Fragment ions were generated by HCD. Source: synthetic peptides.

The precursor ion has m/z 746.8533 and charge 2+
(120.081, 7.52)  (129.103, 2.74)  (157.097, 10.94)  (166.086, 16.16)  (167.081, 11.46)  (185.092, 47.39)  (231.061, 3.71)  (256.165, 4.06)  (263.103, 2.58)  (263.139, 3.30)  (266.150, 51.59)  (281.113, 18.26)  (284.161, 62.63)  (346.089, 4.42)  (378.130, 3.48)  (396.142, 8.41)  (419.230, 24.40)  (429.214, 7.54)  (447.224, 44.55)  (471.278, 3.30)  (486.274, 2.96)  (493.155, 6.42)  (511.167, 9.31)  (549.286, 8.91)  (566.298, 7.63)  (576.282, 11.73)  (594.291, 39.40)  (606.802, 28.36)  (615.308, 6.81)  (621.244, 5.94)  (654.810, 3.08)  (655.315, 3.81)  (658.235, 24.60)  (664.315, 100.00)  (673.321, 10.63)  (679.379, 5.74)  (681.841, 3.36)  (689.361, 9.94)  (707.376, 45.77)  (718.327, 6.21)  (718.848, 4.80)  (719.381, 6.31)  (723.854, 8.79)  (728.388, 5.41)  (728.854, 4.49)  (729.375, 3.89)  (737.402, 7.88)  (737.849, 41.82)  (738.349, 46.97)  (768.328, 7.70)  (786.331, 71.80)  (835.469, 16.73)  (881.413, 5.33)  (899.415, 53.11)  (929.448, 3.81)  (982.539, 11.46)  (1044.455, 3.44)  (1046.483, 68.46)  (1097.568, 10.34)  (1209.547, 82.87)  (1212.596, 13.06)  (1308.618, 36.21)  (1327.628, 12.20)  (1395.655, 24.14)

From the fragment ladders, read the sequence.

Precursor neutral mass is 1491.692 Da (m/z 746.8533, charge state 2+).

y ions, from the C-terminus, starting at water plus a proton (19.018):
y1 166.086: +147.068 = F
y2 281.113: +115.027 = D
y3 396.142: +115.029 = D
y4 511.167: +115.025 = D
y5 658.235: +147.068 = F
y6 786.331: +128.096 = K
y7 899.415: +113.084 = L/I
y8 1046.483: +147.068 = F
y9 1209.547: +163.064 = Y
y10 1308.618: +99.071 = V
y11 1395.655: +87.037 = S
Last y ion to MH+: 97.04 = P

b ions: N-terminus first, starting mass one proton (1.007):
b2 185.092: +184.085 = perhaps P + S (order unknown)
b3 284.161: +99.069 = V
b4 447.224: +163.063 = Y
b5 594.291: +147.067 = F
b6 707.376: +113.085 = L/I
b7 835.469: +128.093 = K
b8 982.539: +147.070 = F
b9 1097.568: +115.029 = D
b10 1212.596: +115.028 = D
b11 1327.628: +115.032 = D
From the last b ion to the whole peptide (MH+, less water): 147.06 = F

Matched peptide: PSVYFIKFDDDF. Calculated mass: 1491.692 Da. The masses do not tell L from I, so that choice is not read from the ladders.

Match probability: 99%
Peak labels: {"120.081": "immonium F", "157.097": "a2", "166.086": "y1", "167.081": "b2-H2O", "185.092": "b2", "231.061": "internal-DD", "256.165": "a3", "263.103": "y2-H2O", "263.139": "internal-VY", "266.150": "b3-H2O", "281.113": "y2", "284.161": "b3", "346.089": "internal-DDD", "378.130": "y3-H2O", "396.142": "y3", "419.230": "a4", "429.214": "b4-H2O", "447.224": "b4", "493.155": "y4-H2O", "511.167": "y4", "549.286": "b9 2+", "566.298": "a5", "576.282": "b5-H2O", "594.291": "b5", "606.802": "b10 2+", "654.810": "y10 2+", "655.315": "b11-H2O 2+", "658.235": "y5", "664.315": "b11 2+", "679.379": "a6", "689.361": "b6-H2O", "707.376": "b6", "737.849": "precursor-H2O 2+", "738.349": "precursor-H2O 2+ M+1", "786.331": "y6", "835.469": "b7", "899.415": "y7", "982.539": "b8", "1046.483": "y8", "1097.568": "b9", "1209.547": "y9", "1212.596": "b10", "1308.618": "y10", "1327.628": "b11", "1395.655": "y11"}